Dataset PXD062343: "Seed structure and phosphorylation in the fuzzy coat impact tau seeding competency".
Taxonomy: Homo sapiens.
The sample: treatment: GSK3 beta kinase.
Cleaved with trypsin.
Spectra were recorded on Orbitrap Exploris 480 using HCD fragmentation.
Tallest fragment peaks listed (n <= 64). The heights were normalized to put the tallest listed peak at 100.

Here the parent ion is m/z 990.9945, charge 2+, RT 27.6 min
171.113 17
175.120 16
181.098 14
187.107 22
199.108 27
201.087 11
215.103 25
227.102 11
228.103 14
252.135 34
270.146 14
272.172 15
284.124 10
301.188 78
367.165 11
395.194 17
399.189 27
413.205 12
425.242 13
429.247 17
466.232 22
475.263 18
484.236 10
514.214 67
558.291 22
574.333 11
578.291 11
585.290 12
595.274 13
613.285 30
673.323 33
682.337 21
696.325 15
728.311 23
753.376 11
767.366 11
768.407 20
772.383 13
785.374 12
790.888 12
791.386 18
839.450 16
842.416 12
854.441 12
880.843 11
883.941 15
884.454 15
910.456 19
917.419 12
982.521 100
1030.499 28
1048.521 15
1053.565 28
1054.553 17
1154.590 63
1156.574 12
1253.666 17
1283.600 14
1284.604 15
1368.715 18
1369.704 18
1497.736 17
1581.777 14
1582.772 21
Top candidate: (+26)-STPTAEDVTAPLVDEGAPGK, probability 85% / other, probability 15%
Modifications: an acetaldehyde adduct on the N-terminus
Mass error: +2.9 ppm
Intensity explained: 63%
Backbone bonds with an ion: 13 of 19
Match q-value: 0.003
Protein match: Microtubule-associated protein tau (MAPT, P10636)
Organism: Homo sapiens
Order taken from the database: S1-T2, P3-T4, P11-L12, G16-A17, P18-K20
What each peak is:
y10	982.521
y3	301.188
int(PTAED)	514.214
y12	1154.590
int(PTA-H2O)	252.135
y7	673.323
b6	613.285
y11	1053.565
int(PTAE)	399.189
int(TP)	199.108
b2	215.103
b7	728.311
y6	558.291
a2	187.107
b5-H2O	466.232
y14	1368.715
y5	429.247
y15	1497.736
y13	1253.666
b4-H2O	395.194
int(TP-CO)	171.113
y18 2+	883.941
int(TP-H2O)	181.098
int(PTA)	270.146
int(PLVD)	425.242
b6-H2O	595.274
y8	772.383
b4	413.205
a6	585.290
int(AE)	201.087
b5	484.236